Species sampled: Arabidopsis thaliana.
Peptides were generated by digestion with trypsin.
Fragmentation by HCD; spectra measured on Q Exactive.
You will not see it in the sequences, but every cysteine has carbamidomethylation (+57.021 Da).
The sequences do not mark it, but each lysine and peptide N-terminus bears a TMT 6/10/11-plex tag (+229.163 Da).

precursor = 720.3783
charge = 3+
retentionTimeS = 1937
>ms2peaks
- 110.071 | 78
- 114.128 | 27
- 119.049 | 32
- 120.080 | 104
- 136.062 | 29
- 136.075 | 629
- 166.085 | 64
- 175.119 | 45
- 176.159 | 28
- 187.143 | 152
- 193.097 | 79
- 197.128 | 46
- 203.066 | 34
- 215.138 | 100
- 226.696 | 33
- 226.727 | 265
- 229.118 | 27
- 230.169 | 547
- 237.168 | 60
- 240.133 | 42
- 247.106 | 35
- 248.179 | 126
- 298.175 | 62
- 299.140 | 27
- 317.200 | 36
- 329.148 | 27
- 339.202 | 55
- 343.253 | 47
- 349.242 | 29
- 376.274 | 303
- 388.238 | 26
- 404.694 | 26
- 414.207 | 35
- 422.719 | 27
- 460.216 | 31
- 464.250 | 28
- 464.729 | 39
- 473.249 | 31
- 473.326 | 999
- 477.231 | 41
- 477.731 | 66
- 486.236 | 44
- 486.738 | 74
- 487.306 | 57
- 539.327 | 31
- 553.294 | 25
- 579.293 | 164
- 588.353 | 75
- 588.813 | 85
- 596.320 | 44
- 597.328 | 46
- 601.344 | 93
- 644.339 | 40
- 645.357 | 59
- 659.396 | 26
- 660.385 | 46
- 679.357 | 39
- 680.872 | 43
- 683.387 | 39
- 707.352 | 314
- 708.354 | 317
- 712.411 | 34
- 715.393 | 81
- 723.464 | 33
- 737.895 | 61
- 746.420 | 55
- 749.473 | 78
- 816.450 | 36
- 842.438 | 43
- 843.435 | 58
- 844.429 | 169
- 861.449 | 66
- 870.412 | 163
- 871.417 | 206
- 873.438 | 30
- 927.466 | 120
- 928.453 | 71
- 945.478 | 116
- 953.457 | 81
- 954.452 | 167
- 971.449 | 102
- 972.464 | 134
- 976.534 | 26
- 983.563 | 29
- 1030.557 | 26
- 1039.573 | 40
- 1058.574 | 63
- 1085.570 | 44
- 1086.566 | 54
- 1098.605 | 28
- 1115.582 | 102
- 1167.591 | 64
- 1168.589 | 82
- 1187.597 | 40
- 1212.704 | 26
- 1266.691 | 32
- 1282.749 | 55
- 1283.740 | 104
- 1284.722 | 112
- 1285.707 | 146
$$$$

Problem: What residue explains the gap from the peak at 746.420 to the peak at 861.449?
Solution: With a residue mass of 115.027, aspartate (D) matches the gap of 115.029.

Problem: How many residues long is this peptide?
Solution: Residues: 15.

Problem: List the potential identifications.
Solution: FSDQYTLTIDSADPK
Chance of being right: 0.99

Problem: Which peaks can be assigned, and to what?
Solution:
120.080: imm(F)
136.075: imm(Y)
187.143: int. TL-CO
197.128: int. TL-H2O
203.066: int. SD
215.138: int. TL
229.118: int. ID
230.169: intact tag
237.168: y2^2
349.242: a1
376.274: y1
422.719: y6-NH3^2
473.326: y2
579.293: b3
588.353: y3
645.357: y10^2
659.396: y4
679.357: a4
707.352: b4
746.420: y5
843.435: y6-H2O
844.429: y6-NH3
861.449: y6
870.412: b5
953.457: b6-H2O
1167.591: b8-H2O
1168.589: b8-H2O iso1

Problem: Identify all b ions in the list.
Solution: b3, b4 and b5.